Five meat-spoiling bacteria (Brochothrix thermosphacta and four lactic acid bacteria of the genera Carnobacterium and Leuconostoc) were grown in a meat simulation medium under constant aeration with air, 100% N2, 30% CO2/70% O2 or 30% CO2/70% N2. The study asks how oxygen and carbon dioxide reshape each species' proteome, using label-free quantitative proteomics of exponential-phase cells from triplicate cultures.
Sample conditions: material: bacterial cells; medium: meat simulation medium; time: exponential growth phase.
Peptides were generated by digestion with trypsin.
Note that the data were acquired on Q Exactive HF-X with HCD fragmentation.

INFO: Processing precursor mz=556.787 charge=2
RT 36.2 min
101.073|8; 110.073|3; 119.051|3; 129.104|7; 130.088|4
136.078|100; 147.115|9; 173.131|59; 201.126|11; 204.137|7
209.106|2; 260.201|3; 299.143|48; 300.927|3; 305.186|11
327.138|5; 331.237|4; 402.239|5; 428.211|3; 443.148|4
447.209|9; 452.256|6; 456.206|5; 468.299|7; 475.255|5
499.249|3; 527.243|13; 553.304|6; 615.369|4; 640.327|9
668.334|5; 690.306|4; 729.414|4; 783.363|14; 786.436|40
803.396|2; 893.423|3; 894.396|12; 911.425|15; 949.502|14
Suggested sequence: YYGNFHALK (99%)
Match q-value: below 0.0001; Residues the ladder does not order: none
Identified fragments:
imm(H) 110.07
y1-H2O 129.10
y1-NH3 130.09
imm(Y) 136.08
y1 147.12
internal HA 209.11
y2 260.20
a2 299.14
b2 327.14
y3 331.24
internal GNFH 456.21
y4 468.30
y8 2+ 475.26
y5 615.37
y6 729.41
y7 786.44
y8 949.50
Another precursor seems to contribute: SLQDDTFTGK (2+), giving b2 201.13, y2 204.14, y3 305.19, y4 452.26, y5 553.30, y6 668.33, y7 783.36, y8 911.43